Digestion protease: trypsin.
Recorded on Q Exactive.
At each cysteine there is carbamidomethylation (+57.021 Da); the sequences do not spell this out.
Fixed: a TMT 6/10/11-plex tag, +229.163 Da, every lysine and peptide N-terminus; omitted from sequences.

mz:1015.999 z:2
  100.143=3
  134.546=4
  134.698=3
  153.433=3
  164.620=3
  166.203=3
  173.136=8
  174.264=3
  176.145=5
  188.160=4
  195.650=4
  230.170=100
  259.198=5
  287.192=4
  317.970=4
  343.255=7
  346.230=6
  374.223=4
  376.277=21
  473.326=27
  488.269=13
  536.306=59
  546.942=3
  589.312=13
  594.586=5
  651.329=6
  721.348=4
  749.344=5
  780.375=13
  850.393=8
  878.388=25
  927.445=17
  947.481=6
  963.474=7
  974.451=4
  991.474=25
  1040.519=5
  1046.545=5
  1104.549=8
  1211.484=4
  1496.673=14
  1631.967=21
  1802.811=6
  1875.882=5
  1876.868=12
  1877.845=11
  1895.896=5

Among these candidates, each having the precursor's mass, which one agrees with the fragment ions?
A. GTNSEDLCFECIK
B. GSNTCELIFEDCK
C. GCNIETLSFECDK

GSNTCELIFEDCK, candidate B.

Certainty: firm, 99%
Fragment annotation:
230.170: tag ion
259.198: a1
287.192: b1
346.230: a2
374.223: b2
376.277: y1
488.269: b3
536.306: y2
589.312: b4
651.329: y3
721.348: a5
749.344: b5
780.375: y4
850.393: a6
878.388: b6
927.445: y5
963.474: a7
974.451: b7-17
991.474: b7
1040.519: y6
1104.549: b8